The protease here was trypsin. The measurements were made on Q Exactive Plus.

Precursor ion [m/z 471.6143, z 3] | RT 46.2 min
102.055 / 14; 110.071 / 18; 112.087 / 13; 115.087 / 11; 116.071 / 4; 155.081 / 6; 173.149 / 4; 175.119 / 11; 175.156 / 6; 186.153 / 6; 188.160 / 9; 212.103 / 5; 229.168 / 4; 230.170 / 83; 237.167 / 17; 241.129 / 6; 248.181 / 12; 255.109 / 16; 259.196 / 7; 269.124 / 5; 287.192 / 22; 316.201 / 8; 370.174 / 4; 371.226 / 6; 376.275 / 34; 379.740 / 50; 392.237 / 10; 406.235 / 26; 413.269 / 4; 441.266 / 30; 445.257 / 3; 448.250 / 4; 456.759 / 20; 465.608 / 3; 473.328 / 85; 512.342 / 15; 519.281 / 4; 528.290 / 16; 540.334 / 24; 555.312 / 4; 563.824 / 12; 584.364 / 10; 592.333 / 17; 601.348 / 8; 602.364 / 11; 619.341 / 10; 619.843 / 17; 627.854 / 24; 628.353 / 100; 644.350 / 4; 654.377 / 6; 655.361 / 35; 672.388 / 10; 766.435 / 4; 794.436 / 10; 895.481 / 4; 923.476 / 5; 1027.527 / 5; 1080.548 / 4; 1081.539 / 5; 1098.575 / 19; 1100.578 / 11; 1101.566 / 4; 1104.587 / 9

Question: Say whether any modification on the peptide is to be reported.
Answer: Yes. What should be reported: a TMT 6/10/11-plex tag on the N-terminus and a TMT 6/10/11-plex tag on K9.

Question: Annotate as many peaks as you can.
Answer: 102.055 imm E | 112.087 imm R-NH3 | 155.081 internal PG | 230.170 tag ion | 237.167 y(2)²⁺ | 259.196 a(1) | 287.192 b(1) | 371.226 y(4)-NH3²⁺ | 376.275 y(1) | 379.740 y(4)²⁺ | 406.235 b(6)²⁺ | 413.269 a(3) | 441.266 b(3) | 465.608 p-H2O³⁺ | 473.328 y(2) | 512.342 a(4) | 519.281 b(8)²⁺ | 540.334 b(4) | 555.312 y(8)-NH3²⁺ | 563.824 y(8)²⁺ | 584.364 y(3)-H2O | 655.361 b(5) | 794.436 b(6)-NH3 | 923.476 b(7)-NH3

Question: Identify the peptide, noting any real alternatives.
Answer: (tmt)-GPGVDREPK(tmt)
Confidence in the match: almost certain, 99%